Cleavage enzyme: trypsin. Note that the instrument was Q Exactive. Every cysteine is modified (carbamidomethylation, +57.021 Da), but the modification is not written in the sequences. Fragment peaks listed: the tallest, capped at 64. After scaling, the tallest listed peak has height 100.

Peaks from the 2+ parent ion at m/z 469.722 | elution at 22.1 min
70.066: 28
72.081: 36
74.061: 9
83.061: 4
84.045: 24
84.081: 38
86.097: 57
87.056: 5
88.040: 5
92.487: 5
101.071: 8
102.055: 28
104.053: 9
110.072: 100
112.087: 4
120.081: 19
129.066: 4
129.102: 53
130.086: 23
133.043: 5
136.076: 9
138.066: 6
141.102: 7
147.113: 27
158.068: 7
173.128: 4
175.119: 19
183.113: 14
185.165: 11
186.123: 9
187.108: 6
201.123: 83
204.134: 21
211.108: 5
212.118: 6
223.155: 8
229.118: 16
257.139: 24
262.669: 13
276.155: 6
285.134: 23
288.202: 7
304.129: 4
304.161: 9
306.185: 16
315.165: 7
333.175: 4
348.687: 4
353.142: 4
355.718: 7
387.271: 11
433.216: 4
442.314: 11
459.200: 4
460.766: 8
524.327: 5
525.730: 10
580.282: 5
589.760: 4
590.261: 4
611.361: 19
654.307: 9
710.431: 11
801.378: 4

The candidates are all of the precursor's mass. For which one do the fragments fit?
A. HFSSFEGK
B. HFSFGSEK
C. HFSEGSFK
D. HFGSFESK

The answer is A.

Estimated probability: 99%
Peak identities: 110.072 immonium H | 129.102 y1-18 | 84.081 immonium K-17 | 102.055 immonium E | 147.113 y1 | 257.139 a2 | 84.045 immonium E-18 | 285.134 b2 | 130.086 y1-17 | 204.134 y2 | 120.081 immonium F | 186.123 y2-18 | 654.307 y6 | 315.165 y3-18 | 187.108 y2-17 | 459.200 b4 | 333.175 y3 | 801.378 y7